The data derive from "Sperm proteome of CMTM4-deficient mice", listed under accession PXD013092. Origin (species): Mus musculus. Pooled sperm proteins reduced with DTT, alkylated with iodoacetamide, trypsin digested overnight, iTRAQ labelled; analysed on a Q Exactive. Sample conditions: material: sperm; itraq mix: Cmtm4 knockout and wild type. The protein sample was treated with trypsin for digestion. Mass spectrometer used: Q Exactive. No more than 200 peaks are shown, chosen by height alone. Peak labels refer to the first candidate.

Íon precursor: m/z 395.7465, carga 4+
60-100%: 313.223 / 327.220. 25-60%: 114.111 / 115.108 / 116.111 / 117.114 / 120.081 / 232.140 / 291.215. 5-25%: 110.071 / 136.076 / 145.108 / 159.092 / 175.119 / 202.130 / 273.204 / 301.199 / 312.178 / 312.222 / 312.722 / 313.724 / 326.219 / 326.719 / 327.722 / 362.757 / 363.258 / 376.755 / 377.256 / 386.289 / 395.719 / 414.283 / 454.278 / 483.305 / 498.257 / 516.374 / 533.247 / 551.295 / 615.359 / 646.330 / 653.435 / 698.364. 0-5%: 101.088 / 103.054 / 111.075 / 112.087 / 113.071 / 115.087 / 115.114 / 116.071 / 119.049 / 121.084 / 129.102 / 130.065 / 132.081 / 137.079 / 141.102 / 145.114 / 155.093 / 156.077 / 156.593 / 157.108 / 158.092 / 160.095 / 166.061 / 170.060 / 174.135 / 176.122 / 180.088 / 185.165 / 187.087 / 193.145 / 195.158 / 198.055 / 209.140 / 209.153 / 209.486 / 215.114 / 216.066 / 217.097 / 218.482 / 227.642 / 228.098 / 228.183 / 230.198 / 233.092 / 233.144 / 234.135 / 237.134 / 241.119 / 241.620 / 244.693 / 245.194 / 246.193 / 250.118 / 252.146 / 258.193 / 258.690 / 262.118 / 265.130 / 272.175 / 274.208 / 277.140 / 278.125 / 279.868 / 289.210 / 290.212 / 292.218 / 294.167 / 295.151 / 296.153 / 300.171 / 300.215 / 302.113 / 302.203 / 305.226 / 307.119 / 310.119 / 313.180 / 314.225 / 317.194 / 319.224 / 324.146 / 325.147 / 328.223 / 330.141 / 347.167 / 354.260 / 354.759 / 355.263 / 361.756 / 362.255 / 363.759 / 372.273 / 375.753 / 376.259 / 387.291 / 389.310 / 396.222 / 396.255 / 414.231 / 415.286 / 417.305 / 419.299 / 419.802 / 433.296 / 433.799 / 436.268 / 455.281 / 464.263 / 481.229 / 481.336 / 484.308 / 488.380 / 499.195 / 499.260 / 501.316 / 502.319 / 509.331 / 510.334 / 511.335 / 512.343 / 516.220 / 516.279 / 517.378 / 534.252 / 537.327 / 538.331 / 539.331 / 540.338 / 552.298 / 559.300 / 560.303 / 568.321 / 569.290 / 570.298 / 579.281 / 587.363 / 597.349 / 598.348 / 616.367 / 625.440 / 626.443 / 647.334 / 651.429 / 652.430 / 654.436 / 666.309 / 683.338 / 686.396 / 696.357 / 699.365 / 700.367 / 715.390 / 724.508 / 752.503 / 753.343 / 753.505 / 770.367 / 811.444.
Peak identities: 291.215 is y1 +K[+144.1021], 454.278 is y2 +Y, 227.642 is y2 2+, 568.321 is y3 +N, 715.390 is y4 +F, 417.305 is b1 +[+144.1021]-K[+144.1021], 516.374 is b2 +V, 258.690 is b2 2+, 653.435 is b3 +H, 327.220 is b3 2+, 218.482 is b3 3+, 752.503 is b4 +V, 376.755 is b4 2+, 433.296 is b5 2+ +I, 273.204 is y1-H2O, 436.268 is y2-H2O, 551.295 is y3-NH3, 698.364 is y4-NH3, 811.444 is y5-NH3, 389.310 is a1, 488.380 is a2, 625.440 is a3, 724.508 is a4, 110.071 is immonium H, 120.081 is immonium F, 136.076 is immonium Y, 145.108 is cleaved tag, 114.111 is reporter ion, 115.108 is reporter ion, 115.114 is reporter ion, 116.111 is reporter ion, 117.114 is reporter ion, 111.075 is immonium H 13C, 121.084 is immonium F 13C, 137.079 is immonium Y 13C, 274.208 is y1-H2O 13C, 292.218 is y1 13C, 327.722 is b3 2+ 13C, 328.223 is b3 2+ 13C2, 377.256 is b4 2+ 13C, 433.799 is b5 2+ 13C, 455.281 is y2 13C, 517.378 is b2 13C, 552.298 is y3-NH3 13C, 626.443 is a3 13C, 654.436 is b3 13C, 699.365 is y4-NH3 13C, 700.367 is y4-NH3 13C2, 753.505 is b4 13C
Possible peptides:
1. [+144.1021]-K[+144.1021]VHVIFNYK[+144.1021] 0.99
Calculated mass: 1578.9612 Da
Bonds covered: 8 of 8
From protein: Calreticulin (Calr, P14211)
Location: 143-151
Residues the ladder does not order: none